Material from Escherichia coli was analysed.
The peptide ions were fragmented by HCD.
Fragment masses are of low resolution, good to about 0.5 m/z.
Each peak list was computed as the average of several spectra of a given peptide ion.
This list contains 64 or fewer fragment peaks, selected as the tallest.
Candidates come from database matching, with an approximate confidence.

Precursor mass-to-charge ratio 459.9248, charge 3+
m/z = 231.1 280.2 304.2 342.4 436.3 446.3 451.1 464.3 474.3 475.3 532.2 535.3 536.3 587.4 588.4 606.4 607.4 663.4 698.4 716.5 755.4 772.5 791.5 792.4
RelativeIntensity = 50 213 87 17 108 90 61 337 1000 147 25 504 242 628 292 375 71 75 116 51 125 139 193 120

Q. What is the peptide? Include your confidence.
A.
* AHAAIAAGQLAVER (very high, 99%)

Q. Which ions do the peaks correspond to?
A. y2 = 304.2; y4 = 474.3; y5 = 587.4; y7 = 772.5; b3 = 280.2; b5 = 464.3; b6 = 535.3; b7 = 606.4; b8 = 663.4; b9 = 791.5; y6-NH3 = 698.4; y7-NH3 = 755.4; b5-H2O = 446.3; a5 or y13(3+) = 436.3; y4 13C = 475.3; b6 13C = 536.3; y5 13C = 588.4; b7 13C = 607.4; b9 13C = 792.4

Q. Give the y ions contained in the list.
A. y2, y4, y5 and y7.

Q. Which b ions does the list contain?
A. b3, b5, b6, b7, b8 and b9.

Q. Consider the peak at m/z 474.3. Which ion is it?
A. The m/z 474.3 peak is y4, meaning the last 4 residues (AVER), charge 1+.

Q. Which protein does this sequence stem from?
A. NTE family protein RssA (rssA, P0AFR0), residues 275 to 288.